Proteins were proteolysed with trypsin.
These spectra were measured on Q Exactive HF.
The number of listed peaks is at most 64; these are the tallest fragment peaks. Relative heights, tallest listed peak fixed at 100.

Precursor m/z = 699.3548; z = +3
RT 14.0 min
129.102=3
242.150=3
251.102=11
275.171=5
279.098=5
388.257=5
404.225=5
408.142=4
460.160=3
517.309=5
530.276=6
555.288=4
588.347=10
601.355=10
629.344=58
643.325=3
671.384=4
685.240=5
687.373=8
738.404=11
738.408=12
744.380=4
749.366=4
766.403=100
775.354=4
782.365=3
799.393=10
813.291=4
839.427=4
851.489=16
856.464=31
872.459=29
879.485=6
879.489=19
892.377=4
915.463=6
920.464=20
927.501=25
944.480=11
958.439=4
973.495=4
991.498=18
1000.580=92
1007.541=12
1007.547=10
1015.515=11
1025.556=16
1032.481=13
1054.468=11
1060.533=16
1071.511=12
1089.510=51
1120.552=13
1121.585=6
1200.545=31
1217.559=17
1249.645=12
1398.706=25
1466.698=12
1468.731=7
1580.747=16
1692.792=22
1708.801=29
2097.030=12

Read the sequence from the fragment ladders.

Precursor neutral mass is 2095.043 Da (m/z 699.3548, charge state 3+).

y ladder (C-terminus first), start = water + proton (19.018):
y? 275.171: +256.153 = a gap that may be K + Q (this step gives no order)
y? 388.257: +113.086 = L/I
y? 687.373: +299.116 = residues left unassigned
y? 1032.481: +345.108 = residues left unassigned
y? 1089.510: +57.029 = G
y? 1217.559: +128.049 = Q
Delta mass, final y ion to intact peptide (MH+): 878.49 = residues left unassigned

For the b series, read from the N-terminus and start from a proton (1.007):
b? 530.276: +529.269 = residues left unassigned
b? 629.344: +99.068 = V
b? 766.403: +137.059 = H
b? 879.489: +113.086 = L/I
b? 1007.547: +128.058 = Q
b? 1121.585: +114.038 = maybe N, or G + G
b? 1249.645: +128.060 = Q
b? 1466.698: +217.053 = a gap that may be C(+57.02) + G (this step gives no order)
b? 1580.747: +114.049 = N
b? 1708.801: +128.054 = Q

b 1121.585 plus y 1032.481 differs from the neutral mass plus two protons by 57.01 = G
b 1249.645 plus y 687.373 differs from the neutral mass plus two protons by 160.04 = C(+57.02)
b 1466.698 plus y 687.373 differs from the neutral mass plus two protons by 57.01 = G

The steps fix {529.269}VHLQGGQC[Carbamidomethyl]GNQL{256.153}, where a mass stands for residues that they leave open. L stands for leucine or isoleucine, which have the same mass.

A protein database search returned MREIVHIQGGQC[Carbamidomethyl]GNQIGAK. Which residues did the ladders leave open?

529.269 Da is MREI, whose residues add up to 529.268.
256.153 Da is GAK, whose residues add up to 256.154.
Total: 2095.042 Da calculated, 2095.043 Da from the precursor.

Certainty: 99%
Identified fragments: y1-H2O (129.10) | IQ internal (242.15) | y3 (275.17) | y4 (388.26) | QC[Carbamidomethyl]GN internal (460.16) | b4 (530.28) | b5 (629.34) | y7 (687.37) | a6 (738.41) | b6 (766.40) | b14-NH3(2+) (782.37) | a7 (851.49) | b7 (879.49) | y9-NH3 (958.44) | b8 (1007.55) | y10 (1032.48) | y11 (1089.51) | b10 (1121.59) | y12-NH3 (1200.55) | y12 (1217.56) | b11 (1249.65) | b13 (1466.70) | b14 (1580.75) | b15 (1708.80)